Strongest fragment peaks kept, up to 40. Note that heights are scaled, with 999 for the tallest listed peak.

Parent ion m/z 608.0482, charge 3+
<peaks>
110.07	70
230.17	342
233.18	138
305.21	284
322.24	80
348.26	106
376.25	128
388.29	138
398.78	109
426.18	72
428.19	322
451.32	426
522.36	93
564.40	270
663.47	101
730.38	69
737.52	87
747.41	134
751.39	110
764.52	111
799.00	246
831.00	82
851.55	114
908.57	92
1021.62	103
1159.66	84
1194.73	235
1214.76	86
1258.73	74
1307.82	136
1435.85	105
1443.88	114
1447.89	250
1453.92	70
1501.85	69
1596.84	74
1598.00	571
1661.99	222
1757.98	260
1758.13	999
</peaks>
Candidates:
1. [TMTpro]-K[TMTpro]SM[Oxidation]STVIK[TMTpro], tentative, 50%
2. [TMTpro]-K[TMTpro]SM[Oxidation]STVLK[TMTpro], tentative, 50%
These differ only by I and L, which have the same mass.
Neutral mass: 1821.123 Da
Annotated peaks, taking the likeliest candidate: intact tag = 305.21 | y1 = 451.32 | y2 = 564.40 | y3 = 663.47 | b1 = 737.52 | y4 = 764.52 | y5 = 851.55 | y7-CH4SO = 1021.62 | b5 = 1159.66 | b6-CH4SO = 1194.73 | b6 = 1258.73 | b7-CH4SO = 1307.82

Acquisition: The origin of the sample is Mus musculus. Experimental condition: strain: C57BL/6J; genotype: wild type; mixed in run: ages 6, 15, 24 and 30 months. The sample was digested using trypsin. For these measurements the instrument was Orbitrap Fusion Lumos.